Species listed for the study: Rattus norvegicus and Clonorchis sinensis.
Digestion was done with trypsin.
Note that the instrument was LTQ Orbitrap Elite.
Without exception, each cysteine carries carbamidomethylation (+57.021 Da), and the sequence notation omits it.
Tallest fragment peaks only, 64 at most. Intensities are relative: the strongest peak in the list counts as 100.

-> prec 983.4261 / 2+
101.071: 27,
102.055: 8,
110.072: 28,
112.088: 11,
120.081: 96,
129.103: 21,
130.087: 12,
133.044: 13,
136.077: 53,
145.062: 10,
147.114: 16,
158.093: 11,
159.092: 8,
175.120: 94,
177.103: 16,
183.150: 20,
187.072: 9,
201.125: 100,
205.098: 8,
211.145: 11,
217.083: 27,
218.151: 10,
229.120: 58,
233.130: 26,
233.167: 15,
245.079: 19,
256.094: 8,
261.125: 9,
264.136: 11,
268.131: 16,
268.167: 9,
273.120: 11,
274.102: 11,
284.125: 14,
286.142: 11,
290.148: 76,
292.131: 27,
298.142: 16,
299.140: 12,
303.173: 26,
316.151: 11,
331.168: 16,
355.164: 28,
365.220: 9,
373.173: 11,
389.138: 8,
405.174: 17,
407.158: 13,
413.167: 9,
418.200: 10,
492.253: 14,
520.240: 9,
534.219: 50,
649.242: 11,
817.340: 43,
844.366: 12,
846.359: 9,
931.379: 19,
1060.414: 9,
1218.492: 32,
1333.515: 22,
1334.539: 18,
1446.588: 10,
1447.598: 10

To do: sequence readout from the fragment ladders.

Neutral precursor mass: 1964.838 Da, from m/z 983.4261 at charge 2+.

y-ion ladder, read starting at the C-terminus, from H2O plus a proton (19.018):
y1 175.120: +156.102 = R
y2 290.148: +115.028 = D
y3 405.174: +115.026 = D
y4 534.219: +129.045 = E
y5 649.242: +115.023 = D
y7 817.340: +168.098 = a mass that would fit A + P
y8 931.379: +114.039 = N
y9 1060.414: +129.035 = E
y11 1218.492: +158.078 = a mass that would fit A + S, or G + T
y12 1333.515: +115.023 = D
y13 1446.588: +113.073 = L/I
End of the y ladder to MH+: 519.26 = an open gap

Series: b; read from: N-terminus; start: a proton (1.007):
b2 229.120: +228.113 = a mass that would fit D + L/I, or E + V, or M + P
b3 316.151: +87.031 = S
b4 373.173: +57.022 = G
b5 520.240: +147.067 = F

These steps get as far as (228.113 Da)SGFLD(158.078 Da)EN(168.098 Da)DEDDR, leaving the gaps open. Read L as L or I.

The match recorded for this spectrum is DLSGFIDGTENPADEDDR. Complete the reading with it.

228.113: DL, 228.111 by calculation
158.078: GT, 158.069 by calculation
168.098: PA, 168.090 by calculation
Its calculated mass is 1964.824 Da, and the precursor gives 1964.838.

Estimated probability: 0.99
Annotation: imm. E at 102.06, imm. R-NH3 at 112.09, imm. F at 120.08, internal-SG at 145.06, y1-NH3 at 158.09, y1 at 175.12, internal-GF-CO at 177.10, internal-AD at 187.07, a2 at 201.13, internal-GF at 205.10, internal-DE-CO at 217.08, b2 at 229.12, internal-DE at 245.08, internal-DGT-H2O at 256.09, y2-NH3 at 273.12, internal-DGT at 274.10, internal-PAD at 284.13, internal-IDG at 286.14, y2 at 290.15, internal-SGF at 292.13, b3-H2O at 298.14, b3 at 316.15, b4-H2O at 355.16, b4 at 373.17, y3 at 405.17, internal-PADE at 413.17, b5 at 520.24, y4 at 534.22, y5 at 649.24, y7 at 817.34, y8 at 931.38, y9 at 1060.41, y11 at 1218.49, y12 at 1333.52, y13 at 1446.59, y13 iso1 at 1447.60